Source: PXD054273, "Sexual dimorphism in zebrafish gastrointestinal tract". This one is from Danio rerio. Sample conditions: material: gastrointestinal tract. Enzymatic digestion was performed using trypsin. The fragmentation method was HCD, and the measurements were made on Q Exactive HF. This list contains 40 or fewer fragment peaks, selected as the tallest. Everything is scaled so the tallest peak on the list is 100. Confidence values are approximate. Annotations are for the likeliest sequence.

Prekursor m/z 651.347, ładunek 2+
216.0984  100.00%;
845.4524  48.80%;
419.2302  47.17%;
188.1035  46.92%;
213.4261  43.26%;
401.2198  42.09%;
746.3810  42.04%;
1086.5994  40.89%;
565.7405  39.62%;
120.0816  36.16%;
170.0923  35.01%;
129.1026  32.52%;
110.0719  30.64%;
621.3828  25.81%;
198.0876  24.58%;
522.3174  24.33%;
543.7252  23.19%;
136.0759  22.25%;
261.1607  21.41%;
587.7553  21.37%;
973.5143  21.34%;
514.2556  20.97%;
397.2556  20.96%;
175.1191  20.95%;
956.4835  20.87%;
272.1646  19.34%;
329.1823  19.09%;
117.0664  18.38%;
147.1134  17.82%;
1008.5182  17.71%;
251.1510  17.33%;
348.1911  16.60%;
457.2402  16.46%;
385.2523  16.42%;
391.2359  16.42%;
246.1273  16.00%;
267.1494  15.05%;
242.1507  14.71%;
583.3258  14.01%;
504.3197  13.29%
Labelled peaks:
147.1134,y_1 +K
397.2556,y_3 +HL
583.3258,y_5 +AD
746.3810,y_6 +Y
845.4524,y_7 +V
973.5143,y_8 +Q
1086.5994,y_9 +L
216.0984,b_2 +[+57.0215]-SA
329.1823,b_3 +L
457.2402,b_4 +Q
129.1026,y_1-H2O
956.4835,y_8-NH3
198.0876,b_2-H2O
117.0664,a_1
188.1035,a_2
242.1507,int LQ
251.1510,int HL
110.0719,immonium H
136.0759,immonium Y
Proposed peptide: [+57.0215]-SALQVYADHLK - 60%
Neutral mass: 1300.679 Da